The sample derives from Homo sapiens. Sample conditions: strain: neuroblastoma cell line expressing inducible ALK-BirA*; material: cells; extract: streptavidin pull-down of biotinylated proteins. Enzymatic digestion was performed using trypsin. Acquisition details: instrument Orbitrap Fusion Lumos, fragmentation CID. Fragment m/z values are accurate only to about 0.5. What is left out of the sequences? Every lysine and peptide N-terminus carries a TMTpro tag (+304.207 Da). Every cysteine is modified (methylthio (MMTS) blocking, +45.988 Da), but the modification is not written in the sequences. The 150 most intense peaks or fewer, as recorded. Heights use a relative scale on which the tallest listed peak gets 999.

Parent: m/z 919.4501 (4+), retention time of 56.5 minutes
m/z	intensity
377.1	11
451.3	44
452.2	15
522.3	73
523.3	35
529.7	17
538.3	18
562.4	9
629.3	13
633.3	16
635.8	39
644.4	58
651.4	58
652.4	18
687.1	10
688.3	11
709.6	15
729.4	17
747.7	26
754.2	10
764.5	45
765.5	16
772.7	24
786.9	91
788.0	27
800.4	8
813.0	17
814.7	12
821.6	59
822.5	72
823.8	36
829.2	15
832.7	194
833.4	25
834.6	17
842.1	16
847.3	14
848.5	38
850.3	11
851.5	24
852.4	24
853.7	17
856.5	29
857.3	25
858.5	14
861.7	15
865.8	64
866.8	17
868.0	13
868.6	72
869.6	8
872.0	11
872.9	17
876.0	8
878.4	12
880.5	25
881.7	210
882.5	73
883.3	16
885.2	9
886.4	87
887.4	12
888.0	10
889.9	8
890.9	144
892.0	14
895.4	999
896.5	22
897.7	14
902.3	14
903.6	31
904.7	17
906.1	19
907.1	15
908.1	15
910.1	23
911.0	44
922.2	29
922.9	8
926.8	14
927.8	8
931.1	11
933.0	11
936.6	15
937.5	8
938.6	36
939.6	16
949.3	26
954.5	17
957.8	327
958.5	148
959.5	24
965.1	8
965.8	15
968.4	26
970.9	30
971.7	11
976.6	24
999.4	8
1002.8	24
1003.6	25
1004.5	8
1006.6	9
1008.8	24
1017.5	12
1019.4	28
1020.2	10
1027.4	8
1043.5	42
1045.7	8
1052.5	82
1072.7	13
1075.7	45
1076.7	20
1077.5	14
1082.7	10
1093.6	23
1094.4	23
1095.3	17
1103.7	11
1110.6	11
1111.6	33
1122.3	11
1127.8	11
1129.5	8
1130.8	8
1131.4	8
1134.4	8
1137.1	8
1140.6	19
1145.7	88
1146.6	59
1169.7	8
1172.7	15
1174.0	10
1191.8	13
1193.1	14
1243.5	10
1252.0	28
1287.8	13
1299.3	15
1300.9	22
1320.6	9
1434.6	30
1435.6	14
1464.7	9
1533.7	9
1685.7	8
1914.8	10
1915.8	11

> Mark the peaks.
| m/z | ion |
|---|---|
| 451.3 | y1 |
| 452.2 | y1 M+1 |
| 522.3 | y2 |
| 644.4 | y9++ |
| 651.4 | y3 |
| 652.4 | y3 M+1 |
| 764.5 | y4 |
| 765.5 | y4 M+1 |
| 832.7 | y13-H3PO4++ |
| 851.5 | y5 |
| 856.5 | b14-H2O++ |
| 881.7 | y13++ |
| 890.9 | y22+++ |
| 895.4 | precursor-H3PO4++++ |
| 922.2 | b15++ |
| 938.6 | y6 |
| 939.6 | y6 M+1 |
| 957.8 | b16++ |
| 1003.6 | y17-H3PO4++ |
| 1052.5 | y17++ |
| 1075.7 | y7 |
| 1076.7 | y7 M+1 |
| 1093.6 | b8 |
| 1145.7 | b20-H3PO4++ |
| 1434.6 | b11 |
| 1435.6 | b11 M+1 |

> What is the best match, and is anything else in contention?
QEASTGQSPEDHASLAPPLS[Phospho]PDHSSLEAK, probability 0.95

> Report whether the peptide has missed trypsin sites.
None.

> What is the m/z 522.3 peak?
Ion: y2. m/z: 522.3. Corresponds to the last 2 residues (AK), charge 1+.

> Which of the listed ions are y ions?
y1, y2, y3, y4, y5, y6, y7, y9, y13, y17 and y22.